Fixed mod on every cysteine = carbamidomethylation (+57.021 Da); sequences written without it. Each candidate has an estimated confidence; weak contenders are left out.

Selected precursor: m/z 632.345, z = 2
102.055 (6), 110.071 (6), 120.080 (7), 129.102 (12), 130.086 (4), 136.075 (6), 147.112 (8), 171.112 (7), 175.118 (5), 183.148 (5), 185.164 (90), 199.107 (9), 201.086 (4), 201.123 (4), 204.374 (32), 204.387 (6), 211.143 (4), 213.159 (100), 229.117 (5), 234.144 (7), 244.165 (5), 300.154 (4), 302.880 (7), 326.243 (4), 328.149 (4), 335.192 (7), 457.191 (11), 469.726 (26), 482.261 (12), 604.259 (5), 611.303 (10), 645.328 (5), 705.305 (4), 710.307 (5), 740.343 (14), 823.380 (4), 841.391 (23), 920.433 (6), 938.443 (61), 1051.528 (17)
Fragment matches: immonium E = 102.055; immonium F = 120.080; y1-H2O = 129.102; y1-NH3 = 130.086; y1 = 147.112; PT-CO internal = 171.112; LP-CO internal = 183.148; a2 = 185.164; PT internal = 199.107; LP internal = 211.143; b2 = 213.159; y2 = 234.144; b3 = 326.243; PTE internal = 328.149; y3 = 335.192; PTEE internal = 457.191; y8^2+ = 469.726; y4 = 482.261; PTEEF internal = 604.259; y5 = 611.303; PTEEFT internal = 705.305; y6 = 740.343; y7-H2O = 823.380; y7 = 841.391; y8-H2O = 920.433; y8 = 938.443; y9 = 1051.528
Ranked matches:
1. LVLPTEEFTSK | high
Elemental formula: C58H94N12O19
Calculated monoisotopic mass: 1262.6758 Da
Matched intensity: 83%
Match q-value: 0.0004
Organism: Mus musculus
Order not shown by the fragments: L1-V2

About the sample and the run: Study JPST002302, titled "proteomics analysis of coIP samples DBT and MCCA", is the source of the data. Sampled organism(s): Mus musculus. Sample conditions: genotype: wild type; treatment: IgG control pull-down. The proteins had been digested by trypsin. Run on Q Exactive, fragmented with HCD.